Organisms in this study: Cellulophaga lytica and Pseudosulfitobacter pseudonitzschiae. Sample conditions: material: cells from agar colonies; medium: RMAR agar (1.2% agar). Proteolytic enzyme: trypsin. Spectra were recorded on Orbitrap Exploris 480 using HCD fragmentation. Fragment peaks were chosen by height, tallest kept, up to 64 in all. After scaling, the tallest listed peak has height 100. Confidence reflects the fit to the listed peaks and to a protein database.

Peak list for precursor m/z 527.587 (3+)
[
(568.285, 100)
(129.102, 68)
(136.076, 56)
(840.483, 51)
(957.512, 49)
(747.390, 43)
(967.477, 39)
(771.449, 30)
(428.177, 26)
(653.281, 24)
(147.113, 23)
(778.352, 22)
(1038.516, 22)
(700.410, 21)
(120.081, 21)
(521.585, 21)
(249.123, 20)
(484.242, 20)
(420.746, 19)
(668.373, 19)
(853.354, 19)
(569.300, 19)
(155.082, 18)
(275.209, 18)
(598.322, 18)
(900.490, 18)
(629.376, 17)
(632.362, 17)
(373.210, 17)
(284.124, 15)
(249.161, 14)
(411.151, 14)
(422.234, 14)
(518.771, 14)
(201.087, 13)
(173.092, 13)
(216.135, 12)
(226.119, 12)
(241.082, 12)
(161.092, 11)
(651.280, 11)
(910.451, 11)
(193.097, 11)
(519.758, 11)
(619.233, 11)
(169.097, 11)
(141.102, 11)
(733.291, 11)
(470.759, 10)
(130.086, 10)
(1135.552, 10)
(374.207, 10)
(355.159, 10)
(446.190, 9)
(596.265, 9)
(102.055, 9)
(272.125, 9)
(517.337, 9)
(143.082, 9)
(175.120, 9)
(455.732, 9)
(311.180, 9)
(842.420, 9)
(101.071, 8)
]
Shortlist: {"QESTPAGYDDIEKK": 0.99}
Matched intensity: 51% | Bond coverage: 9 of 13 | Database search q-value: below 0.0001 | Taxon: Cellulophaga lytica | Precursor neutral mass: 1579.739 Da | Order taken from the database: Q1-T4, I11-E12
Peak annotations: 101.07 a1; 102.06 imm E; 129.10 y1-H2O; 130.09 y1-NH3; 136.08 imm Y; 141.10 int(PA-CO); 147.11 y1; 169.10 int(PA); 226.12 int(PAG); 241.08 b2-NH3; 275.21 y2; 428.18 b4-H2O; 446.19 b4; 455.73 y7++; 484.24 y8++; 517.34 y4; 519.76 y9++; 521.59 p-H2O+++; 568.29 y10++; 596.27 b6-H2O; 619.23 int(PAGYDD); 632.36 y5; 653.28 b7-H2O; 747.39 y6; 910.45 y7; 967.48 y8; 1038.52 y9; 1135.55 y10